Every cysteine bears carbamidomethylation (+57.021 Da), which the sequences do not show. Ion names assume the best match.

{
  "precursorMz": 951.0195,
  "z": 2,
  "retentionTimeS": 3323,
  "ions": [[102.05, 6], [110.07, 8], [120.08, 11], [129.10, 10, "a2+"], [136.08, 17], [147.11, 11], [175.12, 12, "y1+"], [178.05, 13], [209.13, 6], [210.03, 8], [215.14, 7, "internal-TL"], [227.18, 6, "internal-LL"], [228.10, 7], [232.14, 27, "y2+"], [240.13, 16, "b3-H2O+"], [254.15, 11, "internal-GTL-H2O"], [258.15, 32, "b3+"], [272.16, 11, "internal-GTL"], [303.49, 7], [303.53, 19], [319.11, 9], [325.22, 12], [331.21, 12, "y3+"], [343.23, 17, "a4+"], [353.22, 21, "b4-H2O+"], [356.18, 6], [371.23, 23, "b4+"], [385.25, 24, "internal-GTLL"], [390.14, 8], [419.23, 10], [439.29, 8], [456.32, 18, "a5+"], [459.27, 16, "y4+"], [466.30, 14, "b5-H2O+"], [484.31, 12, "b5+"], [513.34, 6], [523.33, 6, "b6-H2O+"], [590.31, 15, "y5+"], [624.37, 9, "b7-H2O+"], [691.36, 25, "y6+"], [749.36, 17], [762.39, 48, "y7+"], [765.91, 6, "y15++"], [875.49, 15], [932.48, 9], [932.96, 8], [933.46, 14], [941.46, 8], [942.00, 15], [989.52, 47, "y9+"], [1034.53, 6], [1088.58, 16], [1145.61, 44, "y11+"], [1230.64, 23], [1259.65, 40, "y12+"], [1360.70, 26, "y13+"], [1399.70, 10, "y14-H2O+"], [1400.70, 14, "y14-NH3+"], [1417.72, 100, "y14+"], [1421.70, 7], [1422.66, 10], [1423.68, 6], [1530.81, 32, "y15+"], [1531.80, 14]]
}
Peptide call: VGTLLGTNGVNIATMQVGR [99%]
Modifications: none
Chemical formula: C80H141N25O26S
Error: +2.3 ppm
Matched intensity: 68%
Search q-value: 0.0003
Source protein: D-3-phosphoglycerate dehydrogenase (serA, A0ABT6TF53)
Measured neutral mass: 1900.024 Da

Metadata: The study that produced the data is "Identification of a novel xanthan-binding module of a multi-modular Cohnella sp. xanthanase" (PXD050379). The specimen is from Cohnella sp. A xanthan-degrading Cohnella sp. isolate from spoiled food thickener was grown on LB, glucose mineral medium or xanthan mineral medium. Culture supernatant secretomes (three biological replicates per medium) were compared by label-free proteomics to find xanthan-induced enzymes, leading to the xanthanase CspXan9 and its novel CBM66 xanthan-binding module. Culture supernatants in LDS buffer, short NuPAGE run, in-gel trypsin digestion; nanoLC C18 110 min gradient on Q Exactive HF-X, positive DDA HCD; MaxQuant LFQ. Conditions of this sample: strain: 56 VKM B-36720; genome: JAZDQE000000000; material: culture supernatant (secretome); extract: in-gel tryptic digest. Proteins were digested with trypsin. Fragmentation | HCD.